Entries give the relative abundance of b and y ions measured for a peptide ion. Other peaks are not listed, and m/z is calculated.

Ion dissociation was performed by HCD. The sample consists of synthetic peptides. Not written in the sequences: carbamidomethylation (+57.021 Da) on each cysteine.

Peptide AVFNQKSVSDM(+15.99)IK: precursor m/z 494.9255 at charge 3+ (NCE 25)
147.1128(50) = y1
171.1128(320) = b2
260.1969(20) = y2
305.1493(40) = y5 2+
318.1812(30) = b3
344.6925(20) = b6 2+
354.6835(10) = y6 2+
388.2085(30) = b7 2+
407.2323(40) = y3
437.7427(10) = b8 2+
462.2469(30) = y8 2+
522.2592(70) = y4
583.2977(90) = y10 2+
609.2913(659) = y5
656.8319(999) = y11 2+
688.3777(20) = b6
706.3661(70) = y12 2+
708.3597(160) = y6
775.4097(70) = b7
795.3917(220) = y7
874.4781(20) = b8

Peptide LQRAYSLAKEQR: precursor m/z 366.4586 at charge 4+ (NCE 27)
175.1190(50) = y1
199.6292(30) = b3 2+
242.1499(10) = b2
280.6612(90) = y4 2+
303.1775(220) = y2
316.1797(180) = y5 2+
316.6794(50) = b5 2+
360.1954(10) = b6 2+
372.7218(70) = y6 2+
398.2510(30) = b3
407.8948(150) = y10 3+
416.2378(170) = y7 2+
416.7374(70) = b7 2+
432.2201(350) = y3
450.5810(999) = y11 3+
469.2881(50) = b4
497.7694(30) = y8 2+
533.2880(30) = y9 2+
560.3151(300) = y4
631.3522(360) = y5
632.3515(120) = b5
719.3835(140) = b6
744.4363(30) = y6
831.4683(20) = y7
832.4676(20) = b7

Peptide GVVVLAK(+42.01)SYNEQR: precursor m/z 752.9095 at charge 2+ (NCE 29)
157.0972(90) = b2
175.1190(70) = y1
256.1656(639) = b3
303.1775(110) = y2
355.2340(360) = b4
432.2201(60) = y3
468.3181(110) = b5
483.7356(70) = y7 2+
519.2542(40) = y8 2+
539.3552(90) = b6
546.2631(160) = y4
575.7962(70) = y9 2+
625.3304(40) = y10 2+
709.3264(230) = y5
709.4607(70) = b7
796.3584(709) = y6
966.4639(609) = y7
1037.5011(999) = y8
1150.5851(729) = y9
1249.6536(220) = y10
1348.7219(40) = y11

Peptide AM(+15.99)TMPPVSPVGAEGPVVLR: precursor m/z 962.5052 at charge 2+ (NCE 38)
175.1190(280) = y1
219.0798(589) = b2
288.2030(40) = y2
320.1275(999) = b3
547.3218(180) = y11 2+
590.8379(60) = y12 2+
640.4141(529) = y6
688.8984(60) = y14 2+
737.4248(959) = y15 2+
769.4567(80) = y7
840.4938(50) = y8
897.5153(380) = y9
996.5837(140) = y10
1093.6365(929) = y11
1180.6685(699) = y12
1279.7368(160) = y13
1376.7897(350) = y14
1473.8424(999) = y15

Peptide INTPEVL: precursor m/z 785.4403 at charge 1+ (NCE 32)
132.1019(50) = y1
228.1343(410) = b2
231.1703(240) = y2
329.1819(240) = b3
360.2129(40) = y3
457.2657(999) = y4
555.2773(100) = b5
558.3134(250) = y5
654.3457(130) = b6

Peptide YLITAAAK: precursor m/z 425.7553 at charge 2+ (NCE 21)
218.1499(10) = y2
277.1547(360) = b2
287.6816(20) = y6 2+
289.1870(10) = y3
360.2242(30) = y4
390.2387(20) = b3
461.2718(220) = y5
574.3559(999) = y6
687.4399(140) = y7

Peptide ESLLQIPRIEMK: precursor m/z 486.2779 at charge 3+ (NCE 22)
147.1128(10) = y1
217.0819(30) = b2
278.1533(70) = y2
387.2206(200) = y6 2+
443.7626(509) = y7 2+
507.7919(999) = y8 2+
564.3339(739) = y9 2+
620.8759(220) = y10 2+
664.3920(50) = y11 2+
773.4338(30) = y6

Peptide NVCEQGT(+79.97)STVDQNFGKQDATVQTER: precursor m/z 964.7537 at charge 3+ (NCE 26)
214.1186(594) = b2
374.1493(540) = b3
503.1919(270) = b4
616.8151(526) = y11 2+
631.2504(297) = b5
632.3362(162) = y5
690.3493(229) = y12 2+
747.3708(283) = y13 2+
804.4210(270) = y7
811.4001(500) = y14 2+
868.9136(999) = y15 2+
918.4478(405) = y16 2+
919.4479(378) = y8
968.9716(580) = y17 2+
1012.4876(756) = y18 2+
1047.5065(243) = y9
1102.9946(256) = y19 2+
1131.5054(931) = y20 2+
1195.5347(229) = y21 2+
1260.0559(567) = y22 2+
1340.0713(891) = y23 2+

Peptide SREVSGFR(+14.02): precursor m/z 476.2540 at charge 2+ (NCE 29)
189.1346(500) = y1
244.1404(180) = b2
354.6874(40) = y6 2+
373.1830(130) = b3
393.2245(170) = y3
432.7379(130) = y7 2+
480.2565(549) = y4
559.2834(50) = b5
579.3250(470) = y5
616.3049(280) = b6
708.3675(999) = y6
763.3734(629) = b7

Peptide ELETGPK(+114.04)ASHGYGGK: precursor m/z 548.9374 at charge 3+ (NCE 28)
147.1128(30) = y1
243.1339(150) = b2
261.1557(60) = y3
309.6534(30) = y6 2+
353.1694(50) = y7 2+
372.1765(30) = b3
388.6879(100) = y8 2+
481.2405(100) = y5
509.7569(50) = y9 2+
558.2833(529) = y10 2+
586.7940(999) = y11 2+
618.2994(60) = y6
637.3178(919) = y12 2+
692.8282(420) = b12 2+
701.8391(619) = y13 2+
705.3315(80) = y7
758.3812(60) = y14 2+
776.3686(110) = y8